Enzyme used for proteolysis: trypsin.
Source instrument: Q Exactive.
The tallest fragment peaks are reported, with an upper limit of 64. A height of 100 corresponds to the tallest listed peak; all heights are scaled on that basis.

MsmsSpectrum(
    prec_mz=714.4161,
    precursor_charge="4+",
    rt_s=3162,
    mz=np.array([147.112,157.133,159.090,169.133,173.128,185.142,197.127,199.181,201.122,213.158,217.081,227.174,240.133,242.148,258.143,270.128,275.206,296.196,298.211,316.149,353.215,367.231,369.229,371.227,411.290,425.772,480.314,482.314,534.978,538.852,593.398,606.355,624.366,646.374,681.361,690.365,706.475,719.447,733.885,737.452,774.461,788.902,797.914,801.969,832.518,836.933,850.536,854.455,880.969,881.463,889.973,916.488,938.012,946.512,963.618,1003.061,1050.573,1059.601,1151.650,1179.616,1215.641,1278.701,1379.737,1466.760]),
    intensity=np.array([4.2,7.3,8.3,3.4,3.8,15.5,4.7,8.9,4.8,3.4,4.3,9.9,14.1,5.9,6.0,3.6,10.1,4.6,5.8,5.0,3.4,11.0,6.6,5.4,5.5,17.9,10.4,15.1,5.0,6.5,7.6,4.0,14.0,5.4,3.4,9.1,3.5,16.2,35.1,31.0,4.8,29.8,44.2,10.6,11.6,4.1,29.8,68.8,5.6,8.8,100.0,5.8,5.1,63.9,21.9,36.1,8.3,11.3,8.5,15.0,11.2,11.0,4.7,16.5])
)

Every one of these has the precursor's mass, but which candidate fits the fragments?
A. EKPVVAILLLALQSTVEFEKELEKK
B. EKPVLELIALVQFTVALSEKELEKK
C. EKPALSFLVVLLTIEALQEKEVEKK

Answer: A

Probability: 0.99
Fragment ions:
147.11	y1
169.13	internal PV-28
173.13	internal TV-28
197.13	internal PV
199.18	internal IL-28
201.12	internal TV
227.17	internal IL
240.13	b2-18
242.15	internal LQ
258.14	b2
275.21	y2
296.20	internal PVV
298.21	internal AIL
353.22	internal KEL-18
367.23	internal PVVA
369.23	b7(2+)
371.23	internal KEL
425.77	b8(2+)
480.31	internal PVVAI
482.31	b9(2+)
538.85	b10(2+)
593.40	internal PVVAIL
606.36	b6-18
624.37	b6
646.37	y5
681.36	y11-18(2+)
690.37	y11(2+)
719.45	b7-18
733.89	y12(2+)
737.45	b7
774.46	y6
788.90	y13-18(2+)
797.91	y13(2+)
832.52	b8-18
850.54	b8
854.46	y14(2+)
880.97	y15-18(2+)
881.46	y15-17(2+)
889.97	y15(2+)
938.01	y16-17(2+)
946.51	y16(2+)
963.62	b9
1003.06	y17(2+)
1050.57	y8
1059.60	y18(2+)
1151.65	y20(2+)
1179.62	y9
1278.70	y10
1379.74	y11
1466.76	y12